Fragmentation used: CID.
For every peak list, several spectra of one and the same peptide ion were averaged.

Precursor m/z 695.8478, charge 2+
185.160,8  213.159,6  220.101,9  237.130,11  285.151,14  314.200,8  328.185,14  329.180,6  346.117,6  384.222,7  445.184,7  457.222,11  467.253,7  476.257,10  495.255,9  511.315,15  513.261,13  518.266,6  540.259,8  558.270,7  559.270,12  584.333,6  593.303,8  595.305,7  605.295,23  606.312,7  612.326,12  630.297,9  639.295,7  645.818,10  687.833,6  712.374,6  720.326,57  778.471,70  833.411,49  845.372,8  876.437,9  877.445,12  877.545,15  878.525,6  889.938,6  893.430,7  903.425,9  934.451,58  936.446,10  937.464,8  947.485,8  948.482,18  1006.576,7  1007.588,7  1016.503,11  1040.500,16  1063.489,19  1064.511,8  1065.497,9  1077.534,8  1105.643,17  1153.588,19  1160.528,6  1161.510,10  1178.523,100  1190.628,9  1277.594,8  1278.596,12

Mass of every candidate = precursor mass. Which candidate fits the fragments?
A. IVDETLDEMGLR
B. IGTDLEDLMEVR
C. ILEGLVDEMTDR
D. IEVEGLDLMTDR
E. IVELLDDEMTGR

Selected: A, IVDETLDEMGLR.

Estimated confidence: confident
Interpreted peaks: 476.257 y4 | 605.295 y5 | 720.326 y6 | 833.411 y7 | 934.451 y8 | 1063.489 y9 | 1178.523 y10 | 1277.594 y11 | 639.295 y11++ | 213.159 b2 | 328.185 b3 | 457.222 b4 | 558.270 b5 | 1160.528 y10-H2O | 1161.510 y10-NH3 | 630.297 y11-H2O++ | 540.259 b5-H2O | 185.160 a2 | 346.117 int(DET) | 445.184 int(VDET) | 1278.596 y11 isotope